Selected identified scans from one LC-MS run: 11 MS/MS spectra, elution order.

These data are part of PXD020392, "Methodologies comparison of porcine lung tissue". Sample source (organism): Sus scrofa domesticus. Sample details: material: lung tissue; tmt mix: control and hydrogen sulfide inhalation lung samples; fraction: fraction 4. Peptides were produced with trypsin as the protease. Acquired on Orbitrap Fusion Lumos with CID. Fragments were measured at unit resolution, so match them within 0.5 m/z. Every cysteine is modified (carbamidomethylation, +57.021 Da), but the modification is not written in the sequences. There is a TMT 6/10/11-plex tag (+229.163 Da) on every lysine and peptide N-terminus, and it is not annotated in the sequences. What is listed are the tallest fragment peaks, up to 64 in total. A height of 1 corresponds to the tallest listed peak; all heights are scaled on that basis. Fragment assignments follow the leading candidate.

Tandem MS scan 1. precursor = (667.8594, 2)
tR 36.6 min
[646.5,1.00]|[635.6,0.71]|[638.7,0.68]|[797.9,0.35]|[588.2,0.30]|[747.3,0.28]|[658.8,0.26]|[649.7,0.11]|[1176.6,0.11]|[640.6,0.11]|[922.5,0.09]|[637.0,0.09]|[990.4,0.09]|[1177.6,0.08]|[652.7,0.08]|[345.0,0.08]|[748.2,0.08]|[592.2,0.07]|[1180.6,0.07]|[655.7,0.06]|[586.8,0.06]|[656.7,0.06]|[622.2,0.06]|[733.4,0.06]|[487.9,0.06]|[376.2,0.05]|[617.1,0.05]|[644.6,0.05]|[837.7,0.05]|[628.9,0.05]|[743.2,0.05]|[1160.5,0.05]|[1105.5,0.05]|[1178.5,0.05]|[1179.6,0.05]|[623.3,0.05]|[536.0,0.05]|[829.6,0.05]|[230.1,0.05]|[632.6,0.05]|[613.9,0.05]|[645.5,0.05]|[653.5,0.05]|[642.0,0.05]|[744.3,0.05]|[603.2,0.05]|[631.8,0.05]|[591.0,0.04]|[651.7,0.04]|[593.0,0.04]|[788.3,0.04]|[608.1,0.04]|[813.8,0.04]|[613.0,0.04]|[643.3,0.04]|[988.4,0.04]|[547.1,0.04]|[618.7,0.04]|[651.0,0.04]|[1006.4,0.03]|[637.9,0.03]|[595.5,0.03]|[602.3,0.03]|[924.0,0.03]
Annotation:
  547.1 y5
  747.3 y7
  990.4 y9
  345.0 b1
  588.2 b3
  788.3 b5
  988.4 b7
  1160.5 b9
  617.1 y6-17
  658.8 parent-18^2
  748.2 y7 13C
Sequences that fit:
1) DQDLSLSATR (90%)
Molecular formula: C52[13C]4H96N15[15N]O21
Cleavages seen: 5 of 9

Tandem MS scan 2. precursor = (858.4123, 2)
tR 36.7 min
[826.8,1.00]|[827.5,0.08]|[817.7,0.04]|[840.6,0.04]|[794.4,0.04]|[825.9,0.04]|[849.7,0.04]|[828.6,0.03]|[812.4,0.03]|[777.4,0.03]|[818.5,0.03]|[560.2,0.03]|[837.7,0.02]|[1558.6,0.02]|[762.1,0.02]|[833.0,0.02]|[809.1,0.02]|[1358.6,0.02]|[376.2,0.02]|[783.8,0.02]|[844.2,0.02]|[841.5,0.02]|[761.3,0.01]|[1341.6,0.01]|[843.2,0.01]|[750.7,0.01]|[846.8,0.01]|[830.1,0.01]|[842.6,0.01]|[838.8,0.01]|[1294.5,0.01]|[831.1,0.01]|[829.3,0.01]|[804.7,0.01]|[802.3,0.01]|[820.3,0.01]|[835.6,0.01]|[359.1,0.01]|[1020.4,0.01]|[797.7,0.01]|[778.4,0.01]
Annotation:
  849.7 parent-18^2
Sequences that fit:
1) ESWEM(ox)SSEEK (90%)
Molecular formula: C67[13C]8H116N14[15N]2O27S
Cleavages seen: 0 of 9

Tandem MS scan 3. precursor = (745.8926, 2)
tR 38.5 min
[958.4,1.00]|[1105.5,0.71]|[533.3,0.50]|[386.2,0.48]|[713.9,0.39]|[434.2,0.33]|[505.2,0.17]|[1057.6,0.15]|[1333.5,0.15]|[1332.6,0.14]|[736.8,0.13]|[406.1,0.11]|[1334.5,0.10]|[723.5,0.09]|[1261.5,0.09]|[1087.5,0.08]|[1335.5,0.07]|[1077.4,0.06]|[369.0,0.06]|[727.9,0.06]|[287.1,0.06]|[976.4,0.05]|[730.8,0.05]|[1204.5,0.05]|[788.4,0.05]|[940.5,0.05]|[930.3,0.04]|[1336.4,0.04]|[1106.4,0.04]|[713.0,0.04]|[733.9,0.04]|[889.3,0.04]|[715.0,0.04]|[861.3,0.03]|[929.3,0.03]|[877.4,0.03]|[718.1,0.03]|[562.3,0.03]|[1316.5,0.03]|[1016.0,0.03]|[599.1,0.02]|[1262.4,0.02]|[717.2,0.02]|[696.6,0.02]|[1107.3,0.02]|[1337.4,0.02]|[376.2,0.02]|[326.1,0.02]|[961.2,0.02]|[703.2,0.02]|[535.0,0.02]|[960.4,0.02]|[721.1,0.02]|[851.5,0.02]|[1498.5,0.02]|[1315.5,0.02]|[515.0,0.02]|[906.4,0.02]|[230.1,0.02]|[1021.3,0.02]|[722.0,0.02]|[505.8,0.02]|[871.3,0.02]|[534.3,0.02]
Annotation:
  386.2 y4
  861.3 y9
  958.4 y10
  1057.6 y11
  1204.5 y12
  287.1 b1
  434.2 b2
  533.3 b3
  717.2 b5
  788.4 b6
  976.4 b8
  1105.5 b9
  1316.5 b12
  940.5 y10-18
  1087.5 b9-18
  406.1 a2
  505.2 a3
  736.8 parent-18^2
  534.3 b3 13C
  1106.4 b9 13C
Sequences that fit:
1) GFVPSATSEPGGR (99%)
Molecular formula: C62[13C]4H104N17[15N]O21
Cleavages seen: 9 of 12

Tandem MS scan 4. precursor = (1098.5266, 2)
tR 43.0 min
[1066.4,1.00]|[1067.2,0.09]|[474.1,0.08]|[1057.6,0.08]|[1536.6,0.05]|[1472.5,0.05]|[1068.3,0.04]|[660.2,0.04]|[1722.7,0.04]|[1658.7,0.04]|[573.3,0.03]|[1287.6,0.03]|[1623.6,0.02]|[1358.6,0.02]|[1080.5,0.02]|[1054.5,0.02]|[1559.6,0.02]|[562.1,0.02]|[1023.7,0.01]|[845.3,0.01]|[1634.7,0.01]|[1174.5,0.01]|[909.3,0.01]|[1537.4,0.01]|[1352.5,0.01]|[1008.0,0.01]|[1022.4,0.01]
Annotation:
  562.1 y4
  909.3 y7
  1352.5 y11
  1536.6 y13
  1623.6 y14
  1722.7 y15
  474.1 b2
  573.3 b3
  660.2 b4
  1174.5 b9
  1287.6 b10
  1358.6 b11
  1634.7 b13
  1537.4 y13 13C
Sequences that fit:
1) EDVSPSTTQLAM(ox)ECVQR (99%)
Molecular formula: C86[13C]4H151N24[15N]O34S2
Cleavages seen: 8 of 16

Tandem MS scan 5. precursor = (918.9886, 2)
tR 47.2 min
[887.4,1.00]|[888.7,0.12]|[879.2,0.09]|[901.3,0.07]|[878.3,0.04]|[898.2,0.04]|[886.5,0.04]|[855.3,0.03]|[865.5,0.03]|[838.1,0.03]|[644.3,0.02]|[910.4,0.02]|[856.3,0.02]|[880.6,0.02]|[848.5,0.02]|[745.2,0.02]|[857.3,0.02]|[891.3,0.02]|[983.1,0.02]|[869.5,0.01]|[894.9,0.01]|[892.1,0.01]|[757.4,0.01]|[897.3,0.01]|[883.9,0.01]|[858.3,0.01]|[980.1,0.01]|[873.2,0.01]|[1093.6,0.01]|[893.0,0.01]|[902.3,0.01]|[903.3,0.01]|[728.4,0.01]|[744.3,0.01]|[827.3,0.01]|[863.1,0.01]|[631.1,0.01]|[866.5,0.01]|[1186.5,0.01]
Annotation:
  879.2 y7
Sequences that fit:
1) DNATLLTQVQTTM(ox)R (90%)
Molecular formula: C73[13C]4H134N21[15N]O27S
Cleavages seen: 1 of 13
Protein match: Dynactin subunit 2 (DCTN2, A0A5G2QD80)
Protein's organism: Sus scrofa

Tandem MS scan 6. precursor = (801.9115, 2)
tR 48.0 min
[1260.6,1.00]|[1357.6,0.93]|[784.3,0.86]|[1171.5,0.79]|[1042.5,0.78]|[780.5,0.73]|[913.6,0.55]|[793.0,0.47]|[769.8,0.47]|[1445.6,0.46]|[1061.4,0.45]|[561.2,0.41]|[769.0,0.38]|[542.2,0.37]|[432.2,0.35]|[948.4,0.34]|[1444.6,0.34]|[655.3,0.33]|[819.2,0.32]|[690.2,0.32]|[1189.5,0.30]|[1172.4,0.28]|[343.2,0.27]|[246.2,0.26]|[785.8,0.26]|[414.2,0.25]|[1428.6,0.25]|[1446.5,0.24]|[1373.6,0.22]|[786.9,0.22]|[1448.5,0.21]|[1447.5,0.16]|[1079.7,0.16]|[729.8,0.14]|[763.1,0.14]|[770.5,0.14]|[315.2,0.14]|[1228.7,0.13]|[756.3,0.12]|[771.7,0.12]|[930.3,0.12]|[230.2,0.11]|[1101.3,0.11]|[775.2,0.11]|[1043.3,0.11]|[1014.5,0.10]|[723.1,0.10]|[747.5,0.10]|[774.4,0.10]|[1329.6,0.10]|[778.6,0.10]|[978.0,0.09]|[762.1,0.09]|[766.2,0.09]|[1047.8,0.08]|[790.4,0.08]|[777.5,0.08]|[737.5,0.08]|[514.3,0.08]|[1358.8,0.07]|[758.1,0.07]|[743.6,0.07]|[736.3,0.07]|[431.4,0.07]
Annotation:
  246.2 y2
  432.2 y4
  561.2 y5
  690.2 y6
  819.2 y7
  948.4 y8
  1061.4 y9
  1189.5 y10
  1260.6 y11
  343.2 b1
  414.2 b2
  542.2 b3
  655.3 b4
  784.3 b5
  913.6 b6
  1042.5 b7
  1171.5 b8
  1228.7 b9
  1357.6 b10
  1428.6 b11
  930.3 y8-18
  315.2 a1
  514.3 a3
  756.3 a5
  1014.5 a7
  1329.6 a10
  793.0 parent-18^2
  1043.3 b7 13C
Sequences that fit:
1) LAQLEEEEGEAR (99%)
Molecular formula: C64[13C]4H112N17[15N]O26
Cleavages seen: 11 of 11

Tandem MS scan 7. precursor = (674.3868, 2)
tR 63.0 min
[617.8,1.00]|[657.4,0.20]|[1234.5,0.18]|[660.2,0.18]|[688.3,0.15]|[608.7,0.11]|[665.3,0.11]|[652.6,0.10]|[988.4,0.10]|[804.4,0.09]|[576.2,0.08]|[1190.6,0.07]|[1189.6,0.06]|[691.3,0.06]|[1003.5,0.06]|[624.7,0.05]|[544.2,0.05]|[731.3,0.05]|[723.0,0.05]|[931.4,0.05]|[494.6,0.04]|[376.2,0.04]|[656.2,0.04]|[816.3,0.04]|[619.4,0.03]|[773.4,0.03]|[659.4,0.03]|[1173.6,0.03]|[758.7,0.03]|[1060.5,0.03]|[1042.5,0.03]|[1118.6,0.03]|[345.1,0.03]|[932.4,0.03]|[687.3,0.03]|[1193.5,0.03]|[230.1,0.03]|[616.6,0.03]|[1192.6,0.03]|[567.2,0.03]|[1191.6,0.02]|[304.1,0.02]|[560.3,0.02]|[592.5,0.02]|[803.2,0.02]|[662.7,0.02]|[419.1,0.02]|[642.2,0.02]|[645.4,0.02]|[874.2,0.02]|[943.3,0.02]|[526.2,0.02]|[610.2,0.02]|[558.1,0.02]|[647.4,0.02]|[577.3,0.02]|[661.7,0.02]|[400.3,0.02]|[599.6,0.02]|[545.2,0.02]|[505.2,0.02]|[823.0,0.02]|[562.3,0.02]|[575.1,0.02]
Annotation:
  688.3 y6
  1003.5 y9
  345.1 b1
  660.2 b4
  773.4 b5
  1060.5 b8
  1173.6 b9
  642.2 b4-18
  943.3 b7-18
  1042.5 b8-18
  665.3 parent-18^2
Sequences that fit:
1) DTVDLTSVLR (90%)
Molecular formula: C55[13C]4H103N14[15N]O20
Cleavages seen: 5 of 9

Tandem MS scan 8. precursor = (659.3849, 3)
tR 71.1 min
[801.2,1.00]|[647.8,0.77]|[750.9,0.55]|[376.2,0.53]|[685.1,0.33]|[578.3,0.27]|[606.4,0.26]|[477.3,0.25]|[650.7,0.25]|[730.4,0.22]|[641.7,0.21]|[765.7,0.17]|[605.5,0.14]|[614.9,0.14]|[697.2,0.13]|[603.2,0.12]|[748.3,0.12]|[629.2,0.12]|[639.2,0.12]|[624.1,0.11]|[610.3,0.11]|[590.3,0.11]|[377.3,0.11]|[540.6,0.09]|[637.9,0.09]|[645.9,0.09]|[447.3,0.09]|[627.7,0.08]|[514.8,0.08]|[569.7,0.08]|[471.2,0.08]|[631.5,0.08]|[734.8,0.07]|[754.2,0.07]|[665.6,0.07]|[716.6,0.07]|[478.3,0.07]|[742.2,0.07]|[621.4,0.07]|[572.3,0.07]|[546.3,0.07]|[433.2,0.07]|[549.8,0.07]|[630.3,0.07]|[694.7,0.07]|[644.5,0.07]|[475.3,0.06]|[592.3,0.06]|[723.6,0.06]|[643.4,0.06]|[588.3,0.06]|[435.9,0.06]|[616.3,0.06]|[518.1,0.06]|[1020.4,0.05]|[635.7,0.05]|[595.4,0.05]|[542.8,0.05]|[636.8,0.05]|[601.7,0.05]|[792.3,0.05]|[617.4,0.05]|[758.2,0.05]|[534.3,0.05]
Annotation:
  376.2 y1
  477.3 y2
  590.3 y3
  748.3 y5
  629.2 b5
  471.2 b9^2
  514.8 b10^2
  614.9 b12^2
  750.9 b15^2
  801.2 b16^2
  572.3 y3-18
  730.4 y5-18
  685.1 b14-18^2
  377.3 y1 13C
  478.3 y2 13C
Sequences that fit:
1) DAAAALAGASSLTGLTK (99%)
Molecular formula: C80[13C]8H152N20[15N]2O28
Cleavages seen: 7 of 16

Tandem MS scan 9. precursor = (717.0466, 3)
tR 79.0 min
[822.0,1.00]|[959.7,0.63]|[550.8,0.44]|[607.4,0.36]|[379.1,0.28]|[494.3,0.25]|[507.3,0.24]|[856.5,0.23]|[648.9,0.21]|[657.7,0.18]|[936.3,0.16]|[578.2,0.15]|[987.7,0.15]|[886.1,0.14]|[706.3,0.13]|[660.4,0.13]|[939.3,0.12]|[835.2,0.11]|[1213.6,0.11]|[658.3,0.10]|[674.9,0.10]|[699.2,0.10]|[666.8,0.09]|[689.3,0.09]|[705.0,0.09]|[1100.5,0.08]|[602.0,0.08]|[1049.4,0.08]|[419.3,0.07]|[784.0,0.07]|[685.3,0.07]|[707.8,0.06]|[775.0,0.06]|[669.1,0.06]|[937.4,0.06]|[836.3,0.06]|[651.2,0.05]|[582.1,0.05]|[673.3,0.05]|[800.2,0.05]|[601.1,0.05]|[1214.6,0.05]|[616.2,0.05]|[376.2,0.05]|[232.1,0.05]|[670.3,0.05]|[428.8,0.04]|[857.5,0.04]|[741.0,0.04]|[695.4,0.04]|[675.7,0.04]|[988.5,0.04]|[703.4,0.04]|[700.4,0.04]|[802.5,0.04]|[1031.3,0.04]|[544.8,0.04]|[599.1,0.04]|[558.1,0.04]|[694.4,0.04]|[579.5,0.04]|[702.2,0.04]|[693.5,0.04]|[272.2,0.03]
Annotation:
  232.1 y2
  379.1 y3
  507.3 y4
  578.2 y5
  706.3 y6
  835.2 y7
  936.3 y8
  1049.4 y9
  856.5 b6
  494.3 b7^2
  1100.5 b8
  550.8 b8^2
  1213.6 b9
  607.4 b9^2
  657.7 b10^2
  822.0 b13^2
  886.1 b14^2
  959.7 b15^2
  689.3 y6-17
  648.9 b10-18^2
  987.7 b16^2 or b7
  836.3 y7 13C
  857.5 b6 13C
  937.4 y8 13C
  1214.6 b9 13C
Sequences that fit:
1) AAQVEQMLLTEQAQFGR (99%)
Molecular formula: C90[13C]4H154N25[15N]O29S
Cleavages seen: 10 of 16

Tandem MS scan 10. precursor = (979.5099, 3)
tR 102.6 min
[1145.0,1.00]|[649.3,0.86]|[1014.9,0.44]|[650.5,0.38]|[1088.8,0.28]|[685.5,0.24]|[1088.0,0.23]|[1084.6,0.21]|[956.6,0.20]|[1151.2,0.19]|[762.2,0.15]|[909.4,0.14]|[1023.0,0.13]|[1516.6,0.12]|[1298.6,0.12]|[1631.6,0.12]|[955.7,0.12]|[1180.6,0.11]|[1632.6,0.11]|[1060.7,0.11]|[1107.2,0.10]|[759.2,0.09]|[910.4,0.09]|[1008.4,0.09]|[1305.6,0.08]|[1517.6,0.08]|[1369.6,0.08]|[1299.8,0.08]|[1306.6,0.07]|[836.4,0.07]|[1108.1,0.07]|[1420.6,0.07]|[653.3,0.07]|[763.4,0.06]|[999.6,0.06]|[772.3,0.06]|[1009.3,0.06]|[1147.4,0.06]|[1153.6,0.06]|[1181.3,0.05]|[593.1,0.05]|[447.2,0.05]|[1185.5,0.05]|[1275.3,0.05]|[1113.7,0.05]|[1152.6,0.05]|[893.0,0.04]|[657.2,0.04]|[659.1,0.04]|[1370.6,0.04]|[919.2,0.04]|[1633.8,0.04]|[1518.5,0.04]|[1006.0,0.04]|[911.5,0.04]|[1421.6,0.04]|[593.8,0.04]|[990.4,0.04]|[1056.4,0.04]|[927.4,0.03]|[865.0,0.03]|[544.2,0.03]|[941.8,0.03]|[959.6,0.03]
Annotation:
  649.3 y5
  762.2 y6
  909.4 y7
  1008.4 y8
  1305.6 y11
  653.3 y11^2
  1420.6 y12
  927.4 b7
  1056.4 b8
  1185.5 b9
  1298.6 b10
  1369.6 b11
  1516.6 b12
  759.2 b12^2
  1631.6 b13
  865.0 b14^2
  1014.9 b17^2
  1088.0 b18^2
  1145.0 b19^2
  990.4 y8-18
  763.4 y6 13C
  910.4 y7 13C
  1009.3 y8 13C
  1306.6 y11 13C
  1370.6 b11 13C
  1421.6 y12 13C
  1517.6 b12 13C
  1632.6 b13 13C
Sequences that fit:
1) AANQAELEEIAFDPSLVFIPTEFR (99%)
Molecular formula: C132[13C]4H207N30[15N]O41
Cleavages seen: 12 of 23

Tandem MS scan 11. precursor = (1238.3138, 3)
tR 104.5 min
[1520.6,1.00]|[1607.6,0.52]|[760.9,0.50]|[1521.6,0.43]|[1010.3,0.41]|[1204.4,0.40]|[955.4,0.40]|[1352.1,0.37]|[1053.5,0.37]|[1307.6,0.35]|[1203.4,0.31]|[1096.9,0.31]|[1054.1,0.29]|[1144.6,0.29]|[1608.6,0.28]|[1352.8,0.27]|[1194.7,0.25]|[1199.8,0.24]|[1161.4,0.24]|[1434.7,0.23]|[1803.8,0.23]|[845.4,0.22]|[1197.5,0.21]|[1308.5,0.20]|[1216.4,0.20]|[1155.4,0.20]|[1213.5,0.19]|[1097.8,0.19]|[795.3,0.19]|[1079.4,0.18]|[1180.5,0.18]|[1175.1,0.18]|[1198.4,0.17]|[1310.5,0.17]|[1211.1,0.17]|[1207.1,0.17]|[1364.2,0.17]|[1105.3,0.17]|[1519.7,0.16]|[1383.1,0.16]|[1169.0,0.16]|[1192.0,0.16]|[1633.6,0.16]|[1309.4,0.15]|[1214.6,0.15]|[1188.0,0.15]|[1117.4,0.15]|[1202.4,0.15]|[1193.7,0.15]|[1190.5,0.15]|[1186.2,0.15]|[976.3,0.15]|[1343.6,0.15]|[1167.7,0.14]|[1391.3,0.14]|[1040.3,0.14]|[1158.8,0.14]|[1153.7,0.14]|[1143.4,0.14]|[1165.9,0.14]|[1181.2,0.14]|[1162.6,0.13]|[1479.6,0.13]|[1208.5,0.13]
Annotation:
  795.3 y5
  1010.3 y7
  1310.5 y10
  1520.6 y12
  760.9 y12^2
  955.4 y15^2
  1053.5 y17^2
  1117.4 y18^2
  1175.1 y19^2
  1203.4 y20^2
  1391.3 y23^2
  1434.7 y24^2
  845.4 b6
  1079.4 b8
  1307.6 b10
  1479.6 b12
  1607.6 b13
  1803.8 b15
  1040.3 b17^2
  1096.9 b18^2
  1352.1 b23^2
  1308.5 b10 13C
  1521.6 y12 13C
  1608.6 b13 13C
Sequences that fit:
1) FGGQLLSFDIGDQPVFEIPLSNVSQCTTGK (90%)
Molecular formula: C161[13C]8H264N38[15N]2O51S
Cleavages seen: 13 of 29